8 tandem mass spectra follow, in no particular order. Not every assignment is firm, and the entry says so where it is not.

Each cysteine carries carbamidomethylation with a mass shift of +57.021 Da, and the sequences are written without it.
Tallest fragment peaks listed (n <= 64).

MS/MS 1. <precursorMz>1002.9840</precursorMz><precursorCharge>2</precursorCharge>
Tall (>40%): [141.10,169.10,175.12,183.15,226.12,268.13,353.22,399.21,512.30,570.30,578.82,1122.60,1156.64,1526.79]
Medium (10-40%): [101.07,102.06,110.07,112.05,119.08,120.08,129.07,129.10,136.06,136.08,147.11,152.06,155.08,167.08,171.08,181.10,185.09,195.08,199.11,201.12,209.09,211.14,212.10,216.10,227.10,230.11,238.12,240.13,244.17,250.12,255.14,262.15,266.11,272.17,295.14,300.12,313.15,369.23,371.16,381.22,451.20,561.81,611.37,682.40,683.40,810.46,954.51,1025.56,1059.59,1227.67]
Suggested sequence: S(ph)TPIPSDAPPSIQSLSTAR
Probability: 50%
Alternatives: ST(ph)PIPSDAPPSIQSLSTAR 40%
Peak assignments (best match): 101.07 (imm(Q)), 171.08 (b2-H3PO4), 175.12 (y1), 268.13 (b3-H3PO4), 300.12 (internal PSD), 371.16 (internal PSDA), 381.22 (b4-H3PO4), 578.82 (y11++), 1059.59 (y10), 1156.64 (y11), 1227.67 (y12), 1526.79 (y15)

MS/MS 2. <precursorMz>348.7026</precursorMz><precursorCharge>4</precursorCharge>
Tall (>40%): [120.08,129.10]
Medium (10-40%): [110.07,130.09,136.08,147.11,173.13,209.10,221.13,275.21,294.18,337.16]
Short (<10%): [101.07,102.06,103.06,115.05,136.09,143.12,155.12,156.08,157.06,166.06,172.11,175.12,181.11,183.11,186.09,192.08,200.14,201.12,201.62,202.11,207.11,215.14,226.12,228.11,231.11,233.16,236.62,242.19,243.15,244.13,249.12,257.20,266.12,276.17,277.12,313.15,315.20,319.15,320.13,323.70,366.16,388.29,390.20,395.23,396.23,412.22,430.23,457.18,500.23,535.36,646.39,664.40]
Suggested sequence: SDKVANLEFLKK
Probability: 99%
Alternatives: none
Elemental formula: C63H106N16O19; Monoisotopic mass: 1390.7820 Da; Cleavages seen: 6 of 11
Peak assignments: 102.06 (imm(E)), 120.08 (imm(F)), 129.10 (y1-H2O), 130.09 (y1-NH3), 147.11 (y1), 257.20 (y2-H2O), 275.21 (y2), 313.15 (b3-H2O), 323.70 (y5-H2O++), 388.29 (y3), 390.20 (internal LEF), 412.22 (b4-H2O), 430.23 (b4), 535.36 (y4), 646.39 (y5-H2O), 664.40 (y5)

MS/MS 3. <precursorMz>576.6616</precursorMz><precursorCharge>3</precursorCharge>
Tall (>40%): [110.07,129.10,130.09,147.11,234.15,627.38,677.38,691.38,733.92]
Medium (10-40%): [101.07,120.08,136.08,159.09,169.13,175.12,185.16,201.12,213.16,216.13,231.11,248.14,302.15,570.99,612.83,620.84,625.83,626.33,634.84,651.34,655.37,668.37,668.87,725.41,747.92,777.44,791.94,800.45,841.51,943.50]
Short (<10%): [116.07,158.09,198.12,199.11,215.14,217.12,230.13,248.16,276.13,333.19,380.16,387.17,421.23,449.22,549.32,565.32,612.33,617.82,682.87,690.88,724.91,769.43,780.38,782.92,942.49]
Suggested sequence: QFQWRPRPATLLSK
Probability: 90%
Alternatives: none
Elemental formula: C80H126N24O19; Monoisotopic mass: 1726.9631 Da; Cleavages seen: 5 of 13
Peak assignments: 101.07 (a1), 120.08 (imm(F)), 129.10 (y1-H2O), 130.09 (y1-NH3), 147.11 (y1), 159.09 (imm(W)), 216.13 (y2-H2O), 217.12 (y2-NH3), 234.15 (y2), 248.14 (a2), 276.13 (b2), 387.17 (b3-NH3), 625.83 (b10-H2O++), 626.33 (b10-NH3++), 634.84 (b10++), 682.87 (b11-NH3++), 691.38 (b11++), 747.92 (b12++), 782.92 (b13-NH3++)

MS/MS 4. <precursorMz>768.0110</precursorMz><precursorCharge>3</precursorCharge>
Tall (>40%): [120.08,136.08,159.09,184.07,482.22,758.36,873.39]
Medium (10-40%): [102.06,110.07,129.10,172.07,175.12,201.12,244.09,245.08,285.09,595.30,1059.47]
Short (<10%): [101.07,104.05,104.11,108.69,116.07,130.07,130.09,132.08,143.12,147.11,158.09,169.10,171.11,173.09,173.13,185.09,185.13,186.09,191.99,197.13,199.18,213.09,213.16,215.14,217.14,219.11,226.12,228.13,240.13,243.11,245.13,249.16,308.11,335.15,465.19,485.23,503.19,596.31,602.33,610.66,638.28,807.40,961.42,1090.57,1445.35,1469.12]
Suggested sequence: GNIGADQMIDEVWDYIFCR
Probability: 90%
Alternatives: none
Elemental formula: C101H148N26O32S2; Monoisotopic mass: 2301.0194 Da; Cleavages seen: 8 of 18
Peak assignments: 101.07 (imm(Q)), 102.06 (imm(E)), 104.05 (imm(M)), 120.08 (imm(F)), 136.08 (imm(Y)), 143.12 (internal IG-CO), 158.09 (y1-NH3), 159.09 (imm(W)), 171.11 (internal IG), 172.07 (b2), 175.12 (y1), 217.14 (internal MI-CO), 228.13 (internal NI), 244.09 (internal DQ), 245.08 (internal DE), 245.13 (internal MI), 308.11 (internal FC), 335.15 (y2), 465.19 (y3-NH3), 482.22 (y3), 595.30 (y4), 758.36 (y5), 873.39 (y6), 1059.47 (y7)

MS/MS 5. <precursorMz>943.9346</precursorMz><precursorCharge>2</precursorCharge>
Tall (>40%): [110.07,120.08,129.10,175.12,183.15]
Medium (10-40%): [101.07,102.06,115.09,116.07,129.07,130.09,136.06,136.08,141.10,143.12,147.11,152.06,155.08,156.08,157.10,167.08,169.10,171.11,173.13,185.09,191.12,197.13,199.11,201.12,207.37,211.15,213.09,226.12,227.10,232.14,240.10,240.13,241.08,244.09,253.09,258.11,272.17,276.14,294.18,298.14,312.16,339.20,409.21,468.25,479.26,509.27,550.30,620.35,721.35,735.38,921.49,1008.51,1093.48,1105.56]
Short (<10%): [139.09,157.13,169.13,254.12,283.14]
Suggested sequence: DLLHAVFT(ph)PSPEAMAAH
Probability: 30%
Alternatives: KSNSTFQSSAVDEAMAGR as its M+1 isotope 15%; DLLHAVFTPS(ph)PEAMAAH 15%; anything else 40%
Peak assignments (best match): 102.06 (imm(E)), 110.07 (imm(H)), 120.08 (imm(F)), 156.08 (y1), 201.12 (a2), 479.26 (b4), 550.30 (b5)

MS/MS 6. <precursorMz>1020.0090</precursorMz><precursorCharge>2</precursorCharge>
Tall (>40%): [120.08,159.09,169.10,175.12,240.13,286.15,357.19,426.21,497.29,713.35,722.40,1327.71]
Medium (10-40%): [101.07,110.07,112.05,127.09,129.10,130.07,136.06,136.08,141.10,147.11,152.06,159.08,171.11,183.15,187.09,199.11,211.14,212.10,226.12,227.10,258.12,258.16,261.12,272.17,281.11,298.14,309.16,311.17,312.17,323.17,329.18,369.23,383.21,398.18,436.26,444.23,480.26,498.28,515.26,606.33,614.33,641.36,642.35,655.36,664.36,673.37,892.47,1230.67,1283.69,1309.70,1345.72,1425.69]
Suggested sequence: VWAVSAPPQLTS(ph)PQPGPAR
Probability: 70%
Alternatives: VWAVSAPPQLT(ph)SPQPGPAR 15%
Peak assignments (best match): 101.07 (imm(Q)), 159.09 (imm(W)), 175.12 (y1), 226.12 (internal GPA), 258.16 (a2), 286.15 (b2), 323.17 (internal PPQ), 329.18 (internal AVSA), 357.19 (b3), 383.21 (y4-NH3), 436.26 (internal PPQL), 444.23 (internal WAVS), 480.26 (y5-NH3), 497.29 (y5), 614.33 (b6), 664.36 (y13-H3PO4++), 713.35 (y13++), 722.40 (y7), 892.47 (y9-H3PO4), 1230.67 (y12-H3PO4), 1327.71 (y13-H3PO4), 1425.69 (y13)

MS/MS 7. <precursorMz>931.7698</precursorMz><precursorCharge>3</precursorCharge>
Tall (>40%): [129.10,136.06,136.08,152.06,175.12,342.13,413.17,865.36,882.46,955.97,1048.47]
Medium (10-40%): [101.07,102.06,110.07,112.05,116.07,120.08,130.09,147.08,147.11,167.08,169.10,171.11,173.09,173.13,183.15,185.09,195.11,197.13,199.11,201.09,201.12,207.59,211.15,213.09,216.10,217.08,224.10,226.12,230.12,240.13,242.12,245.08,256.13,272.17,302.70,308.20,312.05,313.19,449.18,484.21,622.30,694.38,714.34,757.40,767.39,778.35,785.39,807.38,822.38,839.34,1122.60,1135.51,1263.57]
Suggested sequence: NGRSS(ph)TTVPPLPSGVQSPEAESTMQR
Probability: 30%
Alternatives: NGRS(ph)STTVPPLPSGVQSPEAESTMQR 30%; NGRSST(ph)TVPPLPSGVQSPEAESTMQR 20%; anything else 20%
Peak assignments (best match): 101.07 (imm(Q)), 102.06 (imm(E)), 175.12 (y1), 224.10 (internal PSG-H2O), 242.12 (internal PSG), 308.20 (internal PPL), 342.13 (b6++), 622.30 (y5), 785.39 (b8-H3PO4), 822.38 (y7), 865.36 (b8-H2O), 882.46 (b9-H3PO4), 955.97 (y18++), 1048.47 (y9), 1135.51 (y10), 1263.57 (y11)

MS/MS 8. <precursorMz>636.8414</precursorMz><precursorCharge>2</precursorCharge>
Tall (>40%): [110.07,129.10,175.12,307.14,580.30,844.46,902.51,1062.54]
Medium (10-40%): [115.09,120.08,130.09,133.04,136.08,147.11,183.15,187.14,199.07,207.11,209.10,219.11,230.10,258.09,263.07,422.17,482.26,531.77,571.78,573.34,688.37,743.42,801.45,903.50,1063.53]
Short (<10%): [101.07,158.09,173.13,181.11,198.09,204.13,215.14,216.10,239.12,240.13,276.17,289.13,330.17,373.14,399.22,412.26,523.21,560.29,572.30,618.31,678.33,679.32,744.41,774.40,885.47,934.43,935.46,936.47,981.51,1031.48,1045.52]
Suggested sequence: IPCTIDRVNGK
Probability: 99%
Alternatives: none
Elemental formula: C53H93N17O17S; Monoisotopic mass: 1271.6656 Da; Cleavages seen: 8 of 10
Peak assignments: 129.10 (y1-H2O), 130.09 (y1-NH3), 133.04 (imm(C(cam))), 147.11 (y1), 183.15 (a2), 204.13 (y2), 330.17 (internal TID), 531.77 (y9++), 571.78 (y10-NH3++), 573.34 (y5), 580.30 (y10++), 688.37 (y6), 801.45 (y7), 885.47 (y8-NH3), 902.51 (y8), 1045.52 (y9-NH3), 1062.54 (y9)

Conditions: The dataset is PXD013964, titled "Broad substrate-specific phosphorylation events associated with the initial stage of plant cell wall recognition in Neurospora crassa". In terms of species, the sample is from Neurospora crassa. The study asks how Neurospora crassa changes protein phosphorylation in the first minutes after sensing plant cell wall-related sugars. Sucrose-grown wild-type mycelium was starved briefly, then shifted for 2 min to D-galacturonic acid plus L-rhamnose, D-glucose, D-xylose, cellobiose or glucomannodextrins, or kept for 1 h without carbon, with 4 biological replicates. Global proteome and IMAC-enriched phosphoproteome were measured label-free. Protein digestion was performed with trypsin. Analysis was carried out on Q Exactive.